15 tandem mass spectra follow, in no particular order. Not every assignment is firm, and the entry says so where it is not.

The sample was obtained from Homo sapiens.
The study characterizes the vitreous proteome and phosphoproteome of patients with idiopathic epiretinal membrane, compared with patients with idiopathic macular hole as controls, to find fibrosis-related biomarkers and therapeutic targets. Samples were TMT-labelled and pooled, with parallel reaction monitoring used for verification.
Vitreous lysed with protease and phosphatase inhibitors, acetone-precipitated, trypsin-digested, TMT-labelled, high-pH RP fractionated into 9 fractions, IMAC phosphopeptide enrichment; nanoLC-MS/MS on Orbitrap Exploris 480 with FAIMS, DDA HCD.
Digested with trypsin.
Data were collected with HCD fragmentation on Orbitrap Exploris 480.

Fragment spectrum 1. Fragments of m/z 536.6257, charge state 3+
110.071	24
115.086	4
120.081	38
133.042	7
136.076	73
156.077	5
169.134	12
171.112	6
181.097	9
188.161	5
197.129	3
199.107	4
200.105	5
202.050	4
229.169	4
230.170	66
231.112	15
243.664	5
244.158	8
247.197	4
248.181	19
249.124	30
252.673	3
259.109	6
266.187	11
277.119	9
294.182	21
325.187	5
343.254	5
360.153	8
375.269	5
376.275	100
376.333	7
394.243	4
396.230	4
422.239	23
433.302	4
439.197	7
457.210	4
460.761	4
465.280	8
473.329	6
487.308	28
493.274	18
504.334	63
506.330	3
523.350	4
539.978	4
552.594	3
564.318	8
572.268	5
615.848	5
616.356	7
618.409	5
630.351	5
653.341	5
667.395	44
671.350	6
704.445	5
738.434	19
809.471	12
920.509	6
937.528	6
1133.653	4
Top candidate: EFTPPVQAAYQK[+229.1629] (99%)
Molecular formula: C72[13C]4H115N16[15N]O21
Annotated peaks:
120.081  immonium F
136.076  immonium Y
169.134  internal-PV-CO
171.112  internal-TP-CO
181.097  internal-TP-H2O
197.129  internal-PV
199.107  internal-TP
200.105  internal-QA
230.170  intact tag
244.158  y2-NH3++
249.124  a2+
252.673  y2++
259.109  b2-H2O+
277.119  b2+
294.182  internal-PPV
325.187  internal-PVQ
360.153  b3-H2O+
376.275  y1+
422.239  internal-PPVQ
457.210  b4-H2O+
460.761  y6-NH3++
487.308  y2-NH3+
493.274  internal-PPVQA
504.334  y2+
564.318  internal-PPVQAA
572.268  b5+
615.848  y9++
616.356  y9++ M+1
667.395  y3+
671.350  b6+
738.434  y4+
809.471  y5+
920.509  y6-NH3+
937.528  y6+
1133.653  y8+

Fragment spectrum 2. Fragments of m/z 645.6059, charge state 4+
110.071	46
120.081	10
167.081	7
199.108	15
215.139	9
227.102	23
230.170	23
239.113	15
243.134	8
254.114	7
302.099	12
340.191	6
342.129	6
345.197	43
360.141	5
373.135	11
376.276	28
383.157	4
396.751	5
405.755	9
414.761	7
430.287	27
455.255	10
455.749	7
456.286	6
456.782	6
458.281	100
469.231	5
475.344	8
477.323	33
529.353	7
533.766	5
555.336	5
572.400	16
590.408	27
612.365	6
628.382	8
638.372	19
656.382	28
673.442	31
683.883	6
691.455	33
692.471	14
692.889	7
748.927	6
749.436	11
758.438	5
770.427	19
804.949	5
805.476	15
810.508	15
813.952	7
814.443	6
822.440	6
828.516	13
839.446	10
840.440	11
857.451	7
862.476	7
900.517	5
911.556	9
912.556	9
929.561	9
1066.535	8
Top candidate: no confident match

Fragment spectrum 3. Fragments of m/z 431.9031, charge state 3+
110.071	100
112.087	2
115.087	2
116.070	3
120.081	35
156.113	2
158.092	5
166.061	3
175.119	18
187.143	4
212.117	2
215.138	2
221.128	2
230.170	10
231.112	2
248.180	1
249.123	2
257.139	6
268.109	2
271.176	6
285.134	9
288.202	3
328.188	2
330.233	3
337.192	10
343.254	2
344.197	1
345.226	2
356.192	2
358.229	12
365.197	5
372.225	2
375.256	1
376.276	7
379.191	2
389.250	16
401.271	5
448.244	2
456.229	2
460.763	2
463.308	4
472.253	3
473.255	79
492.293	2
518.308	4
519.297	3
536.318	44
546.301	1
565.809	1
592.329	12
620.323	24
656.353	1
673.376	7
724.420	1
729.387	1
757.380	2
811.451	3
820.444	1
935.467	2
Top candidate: [+229.1629]-QDFHFTLR via the M+1 peak (99%)
Molecular formula: C57[13C]4H90N15[15N]O15
Annotated peaks:
110.071  immonium H
112.087  immonium R-NH3
120.081  immonium F
158.092  y1-NH3+
175.119  y1+
187.143  internal-TL-CO
215.138  internal-TL
221.128  internal-FT-CO
230.170  intact tag
231.112  internal-FT-H2O
249.123  internal-FT
257.139  internal-FH-CO
271.176  y2-NH3+
285.134  internal-FH
288.202  y2+
328.188  y5-H2O++
330.233  a1+
337.192  y5++
358.229  b1+
372.225  y3-NH3+
379.191  b4++
389.250  y3+
456.229  b2-NH3+
473.255  b2+
518.308  y4-H2O+
536.318  y4+
592.329  a3+
620.323  b3+
656.353  y5-NH3+
673.376  y5+
729.387  a4+
757.380  b4+
820.444  y6+
935.467  y7+

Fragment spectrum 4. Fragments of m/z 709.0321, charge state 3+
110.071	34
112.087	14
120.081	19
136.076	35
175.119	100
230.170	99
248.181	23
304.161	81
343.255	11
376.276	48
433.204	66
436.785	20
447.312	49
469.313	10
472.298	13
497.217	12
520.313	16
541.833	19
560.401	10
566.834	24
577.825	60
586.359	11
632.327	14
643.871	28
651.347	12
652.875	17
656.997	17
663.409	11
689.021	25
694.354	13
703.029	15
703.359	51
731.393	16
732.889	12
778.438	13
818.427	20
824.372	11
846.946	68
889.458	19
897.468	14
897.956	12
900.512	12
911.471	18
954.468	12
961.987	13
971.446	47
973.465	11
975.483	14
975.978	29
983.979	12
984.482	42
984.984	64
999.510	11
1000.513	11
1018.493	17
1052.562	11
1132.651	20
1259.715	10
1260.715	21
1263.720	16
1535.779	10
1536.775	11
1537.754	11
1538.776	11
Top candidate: [+229.1629]-K[+229.1629]TSLEDFYLDEER and a sodium ion in place of a proton (+21.982 Da), position not fixed by the fragments (90%)
Annotated peaks:
112.087  immonium R-NH3
120.081  immonium F
136.076  immonium Y
175.119  y1+
230.170  intact tag
304.161  y2+
433.204  y3+
520.313  b5++
577.825  b6++
703.029  p-H2O+++
703.359  p-NH3+++
732.889  b8++
824.372  y6+
846.946  b10++
911.471  b11++
971.446  y7+

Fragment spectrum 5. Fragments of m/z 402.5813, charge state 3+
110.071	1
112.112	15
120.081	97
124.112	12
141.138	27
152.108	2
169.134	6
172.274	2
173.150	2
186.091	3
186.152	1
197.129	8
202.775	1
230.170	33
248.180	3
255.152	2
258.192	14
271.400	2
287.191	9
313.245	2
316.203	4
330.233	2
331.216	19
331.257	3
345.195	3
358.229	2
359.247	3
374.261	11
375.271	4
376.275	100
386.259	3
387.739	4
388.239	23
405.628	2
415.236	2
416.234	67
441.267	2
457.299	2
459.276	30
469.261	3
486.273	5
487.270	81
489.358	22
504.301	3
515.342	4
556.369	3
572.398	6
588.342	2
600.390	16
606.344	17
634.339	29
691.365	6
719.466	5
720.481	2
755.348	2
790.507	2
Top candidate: [+229.1629]-GEAFT[-18.0106]LK[+229.1629] (90%)
Molecular formula: C51[13C]8H94N10[15N]2O14
Annotated peaks:
120.081  immonium F
169.134  internal-T[-18.0106]L-CO
197.129  internal-T[-18.0106]L
230.170  intact tag
287.191  b1+
359.247  y1-NH3+
376.275  y1+
388.239  a2+
415.236  internal-AFT[-18.0106]L
416.234  b2+
459.276  a3+
469.261  b3-H2O+
487.270  b3+
489.358  y2+
572.398  y3+
606.344  a4+
634.339  b4+
719.466  y4+
790.507  y5+

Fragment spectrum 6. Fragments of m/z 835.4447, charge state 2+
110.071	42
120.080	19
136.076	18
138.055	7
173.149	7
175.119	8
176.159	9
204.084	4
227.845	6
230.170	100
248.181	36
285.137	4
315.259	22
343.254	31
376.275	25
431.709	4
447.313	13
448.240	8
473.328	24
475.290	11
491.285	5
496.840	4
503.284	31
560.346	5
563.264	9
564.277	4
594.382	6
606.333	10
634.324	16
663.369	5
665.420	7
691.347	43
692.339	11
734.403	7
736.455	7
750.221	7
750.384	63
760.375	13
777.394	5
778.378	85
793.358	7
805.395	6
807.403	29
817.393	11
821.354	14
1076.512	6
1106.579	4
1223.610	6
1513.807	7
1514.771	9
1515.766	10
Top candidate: [+229.1629]-W[+31.9898]DEELAAFAK[+229.1629] (40%)
Annotated peaks:
120.080  immonium F
230.170  intact tag
376.275  y1+
447.313  y2+
448.240  b1+
563.264  b2+
594.382  y3+
665.420  y4+
736.455  y5+
793.358  a4+
821.354  b4+
1076.512  b7+

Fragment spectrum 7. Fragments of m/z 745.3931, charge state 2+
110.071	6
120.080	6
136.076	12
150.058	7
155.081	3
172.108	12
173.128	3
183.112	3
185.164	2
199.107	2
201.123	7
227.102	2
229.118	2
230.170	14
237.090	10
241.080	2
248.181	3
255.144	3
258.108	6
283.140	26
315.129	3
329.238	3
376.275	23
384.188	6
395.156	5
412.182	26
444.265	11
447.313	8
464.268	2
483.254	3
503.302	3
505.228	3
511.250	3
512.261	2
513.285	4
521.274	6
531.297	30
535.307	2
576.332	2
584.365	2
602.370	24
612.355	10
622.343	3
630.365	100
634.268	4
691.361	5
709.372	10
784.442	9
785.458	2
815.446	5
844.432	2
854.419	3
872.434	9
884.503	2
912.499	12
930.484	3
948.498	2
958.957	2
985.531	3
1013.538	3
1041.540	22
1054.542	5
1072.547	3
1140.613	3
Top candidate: [+229.1629]-VDSVPGQEVLSM (99%)
Molecular formula: C61[13C]4H109N14[15N]O22S | Cleavage: one end was not made by the enzyme
Annotated peaks:
150.058  y1+
155.081  internal-PG
173.128  internal-LS-CO
183.112  internal-LS-H2O
201.123  internal-LS
229.118  internal-EV
230.170  intact tag
237.090  y2+
258.108  internal-QE
283.140  internal-PGQ
315.129  internal-GQE
329.238  b1+
412.182  internal-PGQE
444.265  b2+
503.302  a3+
511.250  internal-PGQEV
513.285  b3-H2O+
531.297  b3+
602.370  a4+
612.355  b4-H2O+
630.365  b4+
784.442  b6+
884.503  a7+
912.499  b7+
1041.540  b8+
1140.613  b9+

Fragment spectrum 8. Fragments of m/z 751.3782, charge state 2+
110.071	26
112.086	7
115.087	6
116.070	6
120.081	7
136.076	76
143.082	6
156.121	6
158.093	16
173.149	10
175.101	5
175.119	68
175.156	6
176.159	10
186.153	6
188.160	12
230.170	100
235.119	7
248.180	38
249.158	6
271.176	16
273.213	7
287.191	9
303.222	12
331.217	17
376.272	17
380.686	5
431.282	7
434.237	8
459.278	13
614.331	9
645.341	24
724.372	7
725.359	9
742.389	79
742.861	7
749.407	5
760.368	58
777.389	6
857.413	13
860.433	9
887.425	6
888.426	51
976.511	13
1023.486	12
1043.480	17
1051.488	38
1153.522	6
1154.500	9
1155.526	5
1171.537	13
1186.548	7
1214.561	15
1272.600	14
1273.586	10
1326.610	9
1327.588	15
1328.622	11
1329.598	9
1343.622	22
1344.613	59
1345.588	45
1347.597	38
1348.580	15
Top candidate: [+229.1629]-TQGEDQYYLR (99%)
Molecular formula: C63[13C]4H101N16[15N]O22 | Cleavage: one end was not made by the enzyme
Annotated peaks:
112.086  immonium R-NH3
136.076  immonium Y
158.093  y1-NH3+
175.119  y1+
230.170  intact tag
271.176  y2-NH3+
303.222  a1+
331.217  b1+
431.282  a2+
434.237  y3-NH3+
459.278  b2+
614.331  y4+
645.341  b4+
725.359  y5-NH3+
742.389  y5+
742.861  p-NH3++
760.368  b5+
857.413  y6+
860.433  a6+
888.426  b6+
1043.480  y8+
1051.488  b7+
1153.522  y9-H2O+
1171.537  y9+
1214.561  b8+

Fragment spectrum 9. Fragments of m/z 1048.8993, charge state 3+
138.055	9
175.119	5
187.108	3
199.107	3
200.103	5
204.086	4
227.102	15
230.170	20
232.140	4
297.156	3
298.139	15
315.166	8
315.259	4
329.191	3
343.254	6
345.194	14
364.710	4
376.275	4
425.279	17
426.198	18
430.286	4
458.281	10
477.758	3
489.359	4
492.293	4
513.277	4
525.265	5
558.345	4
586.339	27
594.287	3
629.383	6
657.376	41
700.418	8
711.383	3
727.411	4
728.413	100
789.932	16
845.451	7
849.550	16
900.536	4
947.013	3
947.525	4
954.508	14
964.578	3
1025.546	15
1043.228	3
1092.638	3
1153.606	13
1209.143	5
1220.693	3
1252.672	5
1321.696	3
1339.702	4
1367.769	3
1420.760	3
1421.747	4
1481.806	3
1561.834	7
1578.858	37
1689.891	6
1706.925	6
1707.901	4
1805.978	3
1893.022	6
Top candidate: [+229.1629]-IDFTEFLLMVFK[+229.1629]LAQ[+0.9840]AYYESTR (35%) or [+229.1629]-IDFTEFLLMVFK[+229.1629]LAQAYYESTR via the M+1 peak (10%)
Annotated peaks (top candidate):
175.119  y1+
230.170  intact tag
315.259  a1+
343.254  b1+
430.286  a2+
458.281  b2+
1025.546  y15++
1043.228  p-NH3+++
1321.696  b9-H2O+

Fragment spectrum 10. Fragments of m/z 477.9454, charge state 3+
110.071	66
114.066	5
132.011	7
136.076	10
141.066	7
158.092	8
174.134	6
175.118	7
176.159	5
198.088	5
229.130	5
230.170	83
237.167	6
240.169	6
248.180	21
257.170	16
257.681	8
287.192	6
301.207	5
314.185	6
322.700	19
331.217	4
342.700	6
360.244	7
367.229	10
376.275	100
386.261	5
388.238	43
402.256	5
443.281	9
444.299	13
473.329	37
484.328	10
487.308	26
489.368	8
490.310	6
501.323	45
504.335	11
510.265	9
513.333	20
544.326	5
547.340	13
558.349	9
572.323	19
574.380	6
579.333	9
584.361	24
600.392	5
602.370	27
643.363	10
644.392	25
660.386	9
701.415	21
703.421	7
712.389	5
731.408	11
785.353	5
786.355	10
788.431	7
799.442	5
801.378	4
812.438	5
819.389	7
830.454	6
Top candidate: [+229.1629]-GTLTEGGT[-18.0106]QK[+229.1629] (90%)
Molecular formula: C56[13C]8H108N14[15N]2O20
Annotated peaks:
141.066  internal-GT[-18.0106]
198.088  internal-GGT[-18.0106]
230.170  intact tag
287.192  b1+
314.185  y4-NH3++
322.700  y4++
342.700  y5-NH3++
360.244  a2+
376.275  y1+
388.238  b2+
473.329  a3+
487.308  y2-NH3+
501.323  b3+
504.335  y2+
574.380  a4+
584.361  b4-H2O+
602.370  b4+
644.392  y4+
701.415  y5+
703.421  a5+
731.408  b5+
788.431  b6+
812.438  y6-H2O+
830.454  y6+

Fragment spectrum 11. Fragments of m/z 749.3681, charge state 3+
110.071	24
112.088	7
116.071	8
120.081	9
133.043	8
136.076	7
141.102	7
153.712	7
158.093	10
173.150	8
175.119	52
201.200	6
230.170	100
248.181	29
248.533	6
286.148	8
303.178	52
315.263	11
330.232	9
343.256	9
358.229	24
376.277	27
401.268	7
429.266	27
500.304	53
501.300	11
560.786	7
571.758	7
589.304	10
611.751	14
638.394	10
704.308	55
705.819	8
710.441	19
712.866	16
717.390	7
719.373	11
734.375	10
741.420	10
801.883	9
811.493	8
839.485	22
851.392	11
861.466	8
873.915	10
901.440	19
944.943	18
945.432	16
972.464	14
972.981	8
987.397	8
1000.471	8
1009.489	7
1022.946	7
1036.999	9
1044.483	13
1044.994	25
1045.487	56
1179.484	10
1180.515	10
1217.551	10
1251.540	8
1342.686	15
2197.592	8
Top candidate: [+229.1629]-QAAPLEPAPPSC[+57.0215]C[+57.0215]ALEQR with a sodium ion in place of a proton (+21.982 Da) (unlocalised) (40%)
Annotated peaks:
112.088  immonium R-NH3
133.043  immonium C(cam)
158.093  y1-NH3+
175.119  y1+
230.170  intact tag
286.148  y2-NH3+
303.178  y2+
330.232  a1+
358.229  b1+
401.268  a2+
429.266  b2+
500.304  b3+
710.441  b5+
861.466  b6+
944.943  y17++
1217.551  y10+

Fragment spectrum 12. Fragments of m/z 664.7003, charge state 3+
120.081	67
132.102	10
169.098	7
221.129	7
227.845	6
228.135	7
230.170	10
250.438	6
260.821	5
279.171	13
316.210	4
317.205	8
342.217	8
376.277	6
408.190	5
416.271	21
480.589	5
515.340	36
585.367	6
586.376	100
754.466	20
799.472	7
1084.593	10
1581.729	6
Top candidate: [+229.1629]-SVVAPATDGGLNLTSTFL (90%)
Molecular formula: C86[13C]4H147N20[15N]O29 | Cleavage: one end was not made by the enzyme
Annotated peaks:
120.081  immonium F
132.102  y1+
169.098  internal-AP
228.135  internal-LN
230.170  intact tag
279.171  y2+
317.205  b1+
416.271  b2+
515.340  b3+
586.376  b4+
754.466  b6+
1084.593  b10+

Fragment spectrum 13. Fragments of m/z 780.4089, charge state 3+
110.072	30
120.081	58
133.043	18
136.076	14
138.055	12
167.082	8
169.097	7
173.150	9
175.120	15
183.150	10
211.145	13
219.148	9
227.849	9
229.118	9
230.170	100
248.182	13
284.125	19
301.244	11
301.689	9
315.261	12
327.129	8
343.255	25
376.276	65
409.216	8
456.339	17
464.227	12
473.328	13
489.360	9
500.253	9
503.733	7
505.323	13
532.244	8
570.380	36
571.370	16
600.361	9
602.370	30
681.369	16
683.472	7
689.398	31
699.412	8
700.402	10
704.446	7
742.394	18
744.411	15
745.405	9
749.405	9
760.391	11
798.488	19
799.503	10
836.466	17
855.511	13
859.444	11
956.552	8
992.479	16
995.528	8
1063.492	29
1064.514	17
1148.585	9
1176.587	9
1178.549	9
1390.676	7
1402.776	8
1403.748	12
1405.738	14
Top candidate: [+229.1629]-EQLQDM[+31.9898]GLVDLFSPEK[+229.1629] (65%)
Annotated peaks:
120.081  immonium F
230.170  intact tag
301.689  y3++
376.276  y1+
505.323  y2+
600.361  b3+
602.370  y3+
689.398  y4+
836.466  y5+
1063.492  b7+
1148.585  a8+
1176.587  b8+
1390.676  b10+

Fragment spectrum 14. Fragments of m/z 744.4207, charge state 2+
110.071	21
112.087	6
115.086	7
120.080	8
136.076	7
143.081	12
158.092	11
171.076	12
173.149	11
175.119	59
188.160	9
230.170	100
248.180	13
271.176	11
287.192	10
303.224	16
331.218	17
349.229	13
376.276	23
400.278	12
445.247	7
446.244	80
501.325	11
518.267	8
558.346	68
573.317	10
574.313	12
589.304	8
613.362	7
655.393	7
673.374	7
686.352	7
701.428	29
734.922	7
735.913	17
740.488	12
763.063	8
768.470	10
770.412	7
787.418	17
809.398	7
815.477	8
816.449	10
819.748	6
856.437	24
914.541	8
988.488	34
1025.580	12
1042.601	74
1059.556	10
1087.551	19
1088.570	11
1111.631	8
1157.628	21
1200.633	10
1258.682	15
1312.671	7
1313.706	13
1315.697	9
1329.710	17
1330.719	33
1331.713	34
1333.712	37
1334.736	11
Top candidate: [+229.1629]-TN[+0.9840]QVNSGGVLLR (99%)
Molecular formula: C60[13C]4H111N18[15N]O21
Annotated peaks:
112.087  immonium R-NH3
158.092  y1-NH3+
175.119  y1+
230.170  intact tag
271.176  y2-NH3+
303.224  a1+
331.218  b1+
446.244  b2+
574.313  b3+
673.374  b4+
701.428  y7+
735.913  p-NH3++
787.418  b5+
815.477  y8+
856.437  b6-H2O+
914.541  y9+
988.488  b8+
1025.580  y10-NH3+
1042.601  y10+
1059.556  a9+
1087.551  b9+
1157.628  y11+
1200.633  b10+
1313.706  b11+

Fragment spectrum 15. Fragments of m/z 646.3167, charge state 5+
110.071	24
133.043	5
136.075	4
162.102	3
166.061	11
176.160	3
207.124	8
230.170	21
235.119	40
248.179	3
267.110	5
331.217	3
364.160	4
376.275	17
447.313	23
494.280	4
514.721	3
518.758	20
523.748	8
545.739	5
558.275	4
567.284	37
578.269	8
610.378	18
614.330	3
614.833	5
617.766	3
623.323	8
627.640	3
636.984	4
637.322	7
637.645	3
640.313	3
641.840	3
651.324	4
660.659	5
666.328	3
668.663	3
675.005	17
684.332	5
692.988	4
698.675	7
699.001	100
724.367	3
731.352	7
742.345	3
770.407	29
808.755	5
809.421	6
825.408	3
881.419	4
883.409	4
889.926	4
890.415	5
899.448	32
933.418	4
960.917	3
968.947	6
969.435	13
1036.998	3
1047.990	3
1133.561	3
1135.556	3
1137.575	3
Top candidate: [+229.1629]-TYETTLEK[+229.1629]C[+57.0215]C[+57.0215]AAADPHEC[+57.0215]YAK[+229.1629] with a sodium ion in place of a proton (+21.982 Da); the site is not settled (90%)
Annotated peaks:
110.071  immonium H
133.043  immonium C(cam)
136.075  immonium Y
230.170  intact tag
331.217  b1+
364.160  internal-PHE
376.275  y1+
447.313  y2+
494.280  b2+
518.758  y6++
558.275  y7-H2O++
567.284  y7++
610.378  y3+
623.323  b3+
724.367  b4+
742.345  y11++
770.407  y4+
899.448  y5+
1047.990  b14++
1133.561  y7+